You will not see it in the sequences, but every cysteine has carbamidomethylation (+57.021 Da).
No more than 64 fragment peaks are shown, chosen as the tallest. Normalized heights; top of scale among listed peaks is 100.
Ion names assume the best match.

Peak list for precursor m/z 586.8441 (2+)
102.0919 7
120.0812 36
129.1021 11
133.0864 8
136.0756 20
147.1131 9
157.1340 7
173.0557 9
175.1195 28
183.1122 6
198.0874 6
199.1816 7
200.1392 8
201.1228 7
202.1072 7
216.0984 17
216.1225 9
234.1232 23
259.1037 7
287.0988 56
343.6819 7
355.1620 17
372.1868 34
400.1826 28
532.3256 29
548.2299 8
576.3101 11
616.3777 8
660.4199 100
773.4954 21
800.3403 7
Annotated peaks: y1 = 147.1131, y5 = 660.4199, b2 = 173.0557, b3 = 287.0988, b4 = 400.1826, y1-H2O = 129.1021, a3 = 259.1037, a4 = 372.1868, imm. F = 120.0812
Putative peptide: GDNLLPFLRK
Match confidence: high, 99%
PTMs: none | Calculated monoisotopic mass: 1171.6713 Da | Error: +2.0 ppm | Bond coverage: 5 of 9 | Neutral mass: 1171.674 Da

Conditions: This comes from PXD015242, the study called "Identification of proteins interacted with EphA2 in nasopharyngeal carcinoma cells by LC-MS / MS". Biological source: Homo sapiens. Experimental condition: strain: 5-8F nasopharyngeal carcinoma cell line; material: cell lysate; health: nasopharyngeal carcinoma; extract: anti-EphA2 co-immunoprecipitate, SDS-PAGE in-gel tryptic digest. Digested with trypsin. Acquired on Q Exactive with HCD.